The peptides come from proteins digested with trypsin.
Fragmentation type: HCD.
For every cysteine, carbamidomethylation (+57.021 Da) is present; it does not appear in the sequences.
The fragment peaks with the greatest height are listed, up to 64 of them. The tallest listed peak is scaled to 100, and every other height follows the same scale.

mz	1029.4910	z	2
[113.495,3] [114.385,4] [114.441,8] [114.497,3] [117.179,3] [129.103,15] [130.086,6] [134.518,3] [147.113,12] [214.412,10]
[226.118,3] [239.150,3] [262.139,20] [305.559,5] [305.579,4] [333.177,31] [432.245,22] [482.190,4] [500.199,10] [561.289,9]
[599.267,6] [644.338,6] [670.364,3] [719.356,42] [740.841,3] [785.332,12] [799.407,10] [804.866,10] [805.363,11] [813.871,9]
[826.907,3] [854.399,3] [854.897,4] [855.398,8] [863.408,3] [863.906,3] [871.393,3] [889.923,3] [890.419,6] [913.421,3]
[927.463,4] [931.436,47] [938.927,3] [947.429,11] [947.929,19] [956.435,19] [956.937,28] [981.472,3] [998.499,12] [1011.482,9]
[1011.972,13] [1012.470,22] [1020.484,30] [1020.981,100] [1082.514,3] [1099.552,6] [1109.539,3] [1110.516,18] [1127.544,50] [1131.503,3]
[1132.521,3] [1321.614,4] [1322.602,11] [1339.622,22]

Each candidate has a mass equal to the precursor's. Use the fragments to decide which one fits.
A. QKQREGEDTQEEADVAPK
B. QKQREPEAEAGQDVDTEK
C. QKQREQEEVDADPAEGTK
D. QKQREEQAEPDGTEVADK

It is D, QKQREEQAEPDGTEVADK. For the b and y ions, the match counts are 3 for A, 3 for B, 5 for C and 16 for D.

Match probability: 99%
Identified fragments: 129.10 y1-H2O | 130.09 y1-NH3 | 147.11 y1 | 239.15 b2-H2O | 262.14 y2 | 333.18 y3 | 432.25 y4 | 500.20 internal-PDGTE | 561.29 y5 | 599.27 internal-PDGTEV | 670.36 b5 | 719.36 y7 | 740.84 b13-NH3^2+ | 799.41 b6 | 804.87 b14-H2O^2+ | 805.36 b14-NH3^2+ | 813.87 b14^2+ | 854.40 b15-H2O^2+ | 854.90 b15-NH3^2+ | 863.41 b15^2+ | 863.91 b15^2+ 13C | 889.92 b16-H2O^2+ | 890.42 b16-NH3^2+ | 913.42 y9-H2O | 927.46 b7 | 931.44 y9 | 947.43 b17-H2O^2+ | 947.93 b17-NH3^2+ | 956.44 b17^2+ | 956.94 b17^2+ 13C | 981.47 b8-NH3 | 998.50 b8 | 1020.48 precursor-H2O^2+ | 1020.98 precursor-NH3^2+ | 1099.55 a9 | 1109.54 b9-H2O | 1110.52 b9-NH3 | 1127.54 b9 | 1321.61 b11-H2O | 1322.60 b11-NH3 | 1339.62 b11